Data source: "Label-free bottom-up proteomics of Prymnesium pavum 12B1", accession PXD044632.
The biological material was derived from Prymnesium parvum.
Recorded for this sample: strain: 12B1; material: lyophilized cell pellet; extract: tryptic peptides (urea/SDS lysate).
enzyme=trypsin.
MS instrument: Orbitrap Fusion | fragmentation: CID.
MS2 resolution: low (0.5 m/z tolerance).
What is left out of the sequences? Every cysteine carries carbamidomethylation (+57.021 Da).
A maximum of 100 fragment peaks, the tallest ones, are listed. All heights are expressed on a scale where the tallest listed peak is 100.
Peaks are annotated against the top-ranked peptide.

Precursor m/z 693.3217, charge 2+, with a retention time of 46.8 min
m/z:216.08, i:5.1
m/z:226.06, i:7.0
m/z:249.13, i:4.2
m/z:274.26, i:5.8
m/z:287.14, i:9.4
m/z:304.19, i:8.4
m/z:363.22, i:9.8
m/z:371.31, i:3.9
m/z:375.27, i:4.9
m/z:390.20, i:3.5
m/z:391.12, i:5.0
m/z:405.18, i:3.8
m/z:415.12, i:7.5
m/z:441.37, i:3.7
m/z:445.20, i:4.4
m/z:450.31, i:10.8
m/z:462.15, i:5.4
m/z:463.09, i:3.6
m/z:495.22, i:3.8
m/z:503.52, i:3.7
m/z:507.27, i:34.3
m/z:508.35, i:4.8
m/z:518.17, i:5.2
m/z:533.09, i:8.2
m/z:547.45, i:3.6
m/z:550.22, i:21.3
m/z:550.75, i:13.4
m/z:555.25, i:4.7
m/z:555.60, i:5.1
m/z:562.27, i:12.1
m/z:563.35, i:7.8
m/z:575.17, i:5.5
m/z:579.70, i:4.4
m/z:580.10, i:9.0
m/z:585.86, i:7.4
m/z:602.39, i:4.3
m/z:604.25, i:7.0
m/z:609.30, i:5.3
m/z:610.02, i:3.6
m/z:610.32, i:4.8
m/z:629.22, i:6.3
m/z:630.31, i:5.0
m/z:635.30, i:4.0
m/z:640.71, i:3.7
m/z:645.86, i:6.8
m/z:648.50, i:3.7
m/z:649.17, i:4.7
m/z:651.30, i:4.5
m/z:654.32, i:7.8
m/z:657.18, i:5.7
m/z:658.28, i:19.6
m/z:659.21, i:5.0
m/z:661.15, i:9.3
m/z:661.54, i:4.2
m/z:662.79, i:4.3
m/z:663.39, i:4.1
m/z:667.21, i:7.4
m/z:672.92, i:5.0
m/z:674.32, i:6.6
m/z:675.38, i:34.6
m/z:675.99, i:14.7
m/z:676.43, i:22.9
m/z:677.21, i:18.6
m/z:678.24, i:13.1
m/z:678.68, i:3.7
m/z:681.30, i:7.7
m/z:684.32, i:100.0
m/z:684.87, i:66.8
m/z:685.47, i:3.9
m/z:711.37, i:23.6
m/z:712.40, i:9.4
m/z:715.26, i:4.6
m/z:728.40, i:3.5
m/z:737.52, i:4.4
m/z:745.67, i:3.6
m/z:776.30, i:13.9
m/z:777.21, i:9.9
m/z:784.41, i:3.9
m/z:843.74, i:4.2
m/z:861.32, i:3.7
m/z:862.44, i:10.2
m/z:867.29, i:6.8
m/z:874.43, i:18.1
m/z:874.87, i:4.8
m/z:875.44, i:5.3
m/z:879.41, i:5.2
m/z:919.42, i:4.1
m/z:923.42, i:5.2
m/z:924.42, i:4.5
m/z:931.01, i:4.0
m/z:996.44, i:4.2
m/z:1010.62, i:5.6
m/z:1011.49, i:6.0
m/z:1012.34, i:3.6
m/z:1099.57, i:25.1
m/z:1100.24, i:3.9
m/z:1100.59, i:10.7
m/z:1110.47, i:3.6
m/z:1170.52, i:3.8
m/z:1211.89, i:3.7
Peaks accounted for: 216.08 is b2, 287.14 is b3, 363.22 is y3, 450.31 is y4, 495.22 is b5-NH3, 507.27 is y5, 508.35 is y5 isotope, 550.22 is y10 2+, 654.32 is y6, 658.28 is b6-NH3, 659.21 is b6-NH3 isotope, 675.38 is b6, 684.32 is prec-H2O 2+, 711.37 is y7, 712.40 is y7 isotope, 715.26 is b7-NH3, 861.32 is b8-H2O, 862.44 is b8-NH3, 874.43 is y8, 879.41 is b8, 919.42 is b9-NH3, 1099.57 is y10, 1110.47 is b11, 1170.52 is y11
Interpretation: QSAPQYGFGSSTR
Probability: 99%
Alternative assignments: nothing close
PTMs: none | Formula: C59H88N18O21 | Calculated monoisotopic mass: 1384.6371 Da | Share of listed intensity explained: 41% | Cleavages seen: 9 of 12 | Source protein: Uncharacterized protein (AB1Y20_016662, A0AB34IDE2) | Organism: Prymnesium parvum | Neutral mass: 1384.629 Da | Residues whose order the peaks leave open: Q1-S2, P4-Q5, T12-R13